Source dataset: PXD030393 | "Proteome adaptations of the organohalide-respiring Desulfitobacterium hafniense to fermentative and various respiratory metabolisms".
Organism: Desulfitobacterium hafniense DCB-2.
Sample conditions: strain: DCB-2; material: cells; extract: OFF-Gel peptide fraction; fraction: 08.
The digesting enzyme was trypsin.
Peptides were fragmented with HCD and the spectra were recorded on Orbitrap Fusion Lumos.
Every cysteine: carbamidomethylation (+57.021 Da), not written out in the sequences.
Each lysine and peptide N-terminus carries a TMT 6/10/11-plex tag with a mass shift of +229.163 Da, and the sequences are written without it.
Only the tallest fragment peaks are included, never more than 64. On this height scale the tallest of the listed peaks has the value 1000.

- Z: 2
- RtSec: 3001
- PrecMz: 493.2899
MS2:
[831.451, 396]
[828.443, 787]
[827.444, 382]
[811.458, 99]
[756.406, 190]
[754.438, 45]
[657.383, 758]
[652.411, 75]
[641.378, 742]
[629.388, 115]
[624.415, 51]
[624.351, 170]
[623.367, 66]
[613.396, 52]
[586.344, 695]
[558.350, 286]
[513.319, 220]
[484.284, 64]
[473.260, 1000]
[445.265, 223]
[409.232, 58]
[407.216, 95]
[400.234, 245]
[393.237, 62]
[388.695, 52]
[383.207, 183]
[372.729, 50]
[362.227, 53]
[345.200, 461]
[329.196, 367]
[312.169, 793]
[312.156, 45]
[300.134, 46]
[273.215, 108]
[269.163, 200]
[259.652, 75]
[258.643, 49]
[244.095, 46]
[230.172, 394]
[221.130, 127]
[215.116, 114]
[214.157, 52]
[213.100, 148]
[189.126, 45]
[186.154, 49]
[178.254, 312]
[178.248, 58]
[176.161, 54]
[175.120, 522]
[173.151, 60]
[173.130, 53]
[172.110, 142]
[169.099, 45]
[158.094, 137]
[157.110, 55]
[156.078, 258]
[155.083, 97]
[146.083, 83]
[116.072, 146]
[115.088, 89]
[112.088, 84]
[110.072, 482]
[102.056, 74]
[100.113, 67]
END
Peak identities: imm(R-NH3) 112.088 | internal-PG 155.083 | y1-H2O 157.110 | y1-NH3 158.094 | internal-AP 169.099 | y1 175.120 | y2-NH3 215.116 | tag ion 230.172 | y3-NH3 312.169 | y3 329.196 | b1 345.200 | y4-NH3 383.207 | y4 400.234 | a2 445.265 | b2 473.260 | precursor-H2O++ 484.284 | y5 513.319 | a3 558.350 | b3 586.344 | y6-NH3 624.351 | a4 629.388 | y6 641.378 | b4 657.383 | b5 754.438 | b6 811.458
ID: DQIAPGR
Probability correct: 99%
Modifications: only the fixed ones | Calculated mass: 984.5555 Da | Precursor mass error: +9.8 ppm | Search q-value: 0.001 | Protein: Uncharacterized protein (Dhaf_1468, B8FNZ5) | Residues: 108-114 | Species: Desulfitobacterium hafniense | Measured neutral mass: 984.565 Da